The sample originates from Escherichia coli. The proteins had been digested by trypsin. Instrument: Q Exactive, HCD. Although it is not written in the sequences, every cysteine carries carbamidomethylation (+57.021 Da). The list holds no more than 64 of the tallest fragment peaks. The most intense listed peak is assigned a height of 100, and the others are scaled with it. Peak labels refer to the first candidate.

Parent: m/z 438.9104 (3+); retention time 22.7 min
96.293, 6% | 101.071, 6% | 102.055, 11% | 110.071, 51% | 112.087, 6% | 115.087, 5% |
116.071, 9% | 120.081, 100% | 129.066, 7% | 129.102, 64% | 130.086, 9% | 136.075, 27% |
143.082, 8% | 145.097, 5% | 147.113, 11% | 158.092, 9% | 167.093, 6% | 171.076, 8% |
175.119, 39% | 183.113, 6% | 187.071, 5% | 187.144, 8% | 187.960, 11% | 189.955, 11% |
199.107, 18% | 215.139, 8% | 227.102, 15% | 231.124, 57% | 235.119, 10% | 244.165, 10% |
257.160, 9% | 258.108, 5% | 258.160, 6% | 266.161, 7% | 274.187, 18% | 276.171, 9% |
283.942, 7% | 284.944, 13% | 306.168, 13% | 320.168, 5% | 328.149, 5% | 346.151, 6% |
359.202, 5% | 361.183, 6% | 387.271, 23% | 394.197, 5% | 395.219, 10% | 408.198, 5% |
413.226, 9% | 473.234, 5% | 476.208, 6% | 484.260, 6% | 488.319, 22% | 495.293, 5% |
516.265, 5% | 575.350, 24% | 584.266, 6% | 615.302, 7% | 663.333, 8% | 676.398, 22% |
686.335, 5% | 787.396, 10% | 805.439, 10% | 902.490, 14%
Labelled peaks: 175.119 y1; 274.187 y2; 387.271 y3; 488.319 y4; 575.350 y5; 676.398 y6; 805.439 y7; 902.490 y8; 276.171 b2; 413.226 b3; 320.168 b5^2; 158.092 y1-17; 257.160 y2-17; 258.160 b2-18; 395.219 b3-18; 187.144 internal-TL-28; 199.107 internal-PE-28; 215.139 internal-TL; 227.102 internal-PE; 235.119 internal-HP; 266.161 internal-KH; 328.149 internal-PET; 102.055 E immonium; 110.071 H immonium; 112.087 R-17 immonium; 120.081 F immonium
Best hit: FKHPETSTLVR, confident
Theoretical neutral mass: 1313.7092 Da | Intensity explained: 54% | Cleavages seen: 9 of 10 | Protein's organism: Escherichia coli | Stretches of unproven order: F1-K2